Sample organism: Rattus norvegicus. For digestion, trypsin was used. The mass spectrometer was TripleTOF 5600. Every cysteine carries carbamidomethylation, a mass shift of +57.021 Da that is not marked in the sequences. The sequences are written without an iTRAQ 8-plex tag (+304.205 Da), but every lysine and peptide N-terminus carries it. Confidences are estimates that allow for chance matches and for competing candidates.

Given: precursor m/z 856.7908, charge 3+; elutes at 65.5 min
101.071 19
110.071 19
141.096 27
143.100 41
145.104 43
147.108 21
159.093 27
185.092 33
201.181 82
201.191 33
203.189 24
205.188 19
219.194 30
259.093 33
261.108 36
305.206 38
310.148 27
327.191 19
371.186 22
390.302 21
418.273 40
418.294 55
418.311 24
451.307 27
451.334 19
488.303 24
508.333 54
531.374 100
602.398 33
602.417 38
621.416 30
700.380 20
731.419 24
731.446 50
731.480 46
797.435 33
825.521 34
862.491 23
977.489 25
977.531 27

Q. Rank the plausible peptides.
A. LLAEMDSQFDSTTGFLGK (confidence 0.99)

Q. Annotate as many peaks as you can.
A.
101.071	immonium Q
390.302	a1
418.294	b1
451.307	y1
508.333	y2
531.374	b2
602.417	b3
621.416	y3
731.446	b4
825.521	y5
862.491	b5
977.531	b6

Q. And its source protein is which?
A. BET1 homolog (Bet1, Q62896), residues 63 to 80.

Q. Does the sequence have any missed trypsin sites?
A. No.

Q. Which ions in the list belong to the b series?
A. b1, b2, b3, b4, b5 and b6.